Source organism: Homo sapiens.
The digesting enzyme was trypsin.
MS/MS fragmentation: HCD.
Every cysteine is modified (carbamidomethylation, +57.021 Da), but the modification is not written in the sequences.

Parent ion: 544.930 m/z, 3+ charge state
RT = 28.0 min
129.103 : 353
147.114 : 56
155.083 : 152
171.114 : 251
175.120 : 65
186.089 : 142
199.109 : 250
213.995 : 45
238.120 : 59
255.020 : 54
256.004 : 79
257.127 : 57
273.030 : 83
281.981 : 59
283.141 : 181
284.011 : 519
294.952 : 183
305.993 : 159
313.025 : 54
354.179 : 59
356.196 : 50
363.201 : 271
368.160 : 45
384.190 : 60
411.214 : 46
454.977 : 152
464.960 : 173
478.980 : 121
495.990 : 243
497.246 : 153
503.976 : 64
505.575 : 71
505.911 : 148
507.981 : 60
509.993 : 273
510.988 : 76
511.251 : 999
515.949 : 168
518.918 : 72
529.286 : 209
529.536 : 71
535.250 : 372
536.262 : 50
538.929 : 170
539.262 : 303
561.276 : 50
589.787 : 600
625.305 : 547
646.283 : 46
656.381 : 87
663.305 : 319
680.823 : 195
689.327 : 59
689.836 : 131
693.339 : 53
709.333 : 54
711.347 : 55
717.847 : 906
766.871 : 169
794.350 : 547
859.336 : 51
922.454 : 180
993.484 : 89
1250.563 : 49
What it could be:
1) TPGQAGQAKMQGDTSR	90%
Molecular formula: C64H109N23O25S; Matched intensity: 63%; Bond coverage: 12 of 15; Protein's organism: Homo sapiens; Order taken from the database: G3-Q4, G12-D13, T14-S15
Annotated peaks: 155.08 is internal-PG | 171.11 is a2 | 175.12 is y1 | 186.09 is internal-GQ | 199.11 is b2 | 238.12 is b3-H2O | 257.13 is internal-GQA | 283.14 is internal-PGQ | 354.18 is internal-PGQA | 356.20 is a4 | 363.20 is y3 | 384.19 is b4 | 497.25 is y9++ | 511.25 is y15+++ | 535.25 is y5 | 538.93 is precursor-H2O+++ | 539.26 is precursor-NH3+++ | 561.28 is y10++ | 589.79 is y11++ | 625.31 is y12++ | 646.28 is y6-NH3 | 663.31 is y6 | 680.82 is y13-NH3++ | 693.34 is b8-H2O | 709.33 is y14-NH3++ | 711.35 is b8 | 717.85 is y14++ | 794.35 is y7 | 922.45 is y8 | 993.48 is y9